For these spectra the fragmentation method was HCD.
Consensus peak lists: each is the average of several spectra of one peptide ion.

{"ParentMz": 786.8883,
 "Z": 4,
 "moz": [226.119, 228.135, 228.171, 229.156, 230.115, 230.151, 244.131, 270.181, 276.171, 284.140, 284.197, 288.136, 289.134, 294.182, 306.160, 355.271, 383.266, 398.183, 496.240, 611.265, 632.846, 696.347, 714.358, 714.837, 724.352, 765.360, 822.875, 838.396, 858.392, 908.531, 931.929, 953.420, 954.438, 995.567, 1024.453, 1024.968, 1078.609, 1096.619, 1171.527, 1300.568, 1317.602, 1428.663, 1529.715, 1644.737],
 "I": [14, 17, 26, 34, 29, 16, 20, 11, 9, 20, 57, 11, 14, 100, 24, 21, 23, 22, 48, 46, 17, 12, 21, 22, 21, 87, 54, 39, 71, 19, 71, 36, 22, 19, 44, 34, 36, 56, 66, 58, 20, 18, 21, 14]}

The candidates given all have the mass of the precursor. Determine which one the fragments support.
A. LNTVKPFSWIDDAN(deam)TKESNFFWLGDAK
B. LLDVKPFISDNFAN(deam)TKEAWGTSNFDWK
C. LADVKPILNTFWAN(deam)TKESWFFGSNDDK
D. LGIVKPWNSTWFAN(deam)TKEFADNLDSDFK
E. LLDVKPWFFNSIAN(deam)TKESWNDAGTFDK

D, that is, LGIVKPWNSTWFAN(deam)TKEFADNLDSDFK.

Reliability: very high
Labelled peaks: 294.182 -> y2, 496.240 -> y4, 611.265 -> y5, 724.352 -> y6, 838.396 -> y7, 953.420 -> y8, 1024.453 -> y9, 1171.527 -> y10, 1300.568 -> y11, 1428.663 -> y12, 714.837 -> y12++, 1529.715 -> y13, 765.360 -> y13++, 1644.737 -> y14, 822.875 -> y14++, 858.392 -> y15++, 931.929 -> y16++, 1024.968 -> y17++, 1317.602 -> y22++, 284.197 -> b3, 383.266 -> b4, 908.531 -> b8, 995.567 -> b9, 1096.619 -> b10, 276.171 -> y2-H2O, 1078.609 -> b10-H2O, 632.846 -> b11-H2O++, 355.271 -> a4, 228.135 -> internal NL, 228.171 -> internal VK, 230.151 -> internal TK, 270.181 -> internal GIV, 284.140 -> internal PW, 288.136 -> internal TW, 398.183 -> internal PWN, 954.438 -> y8 isotope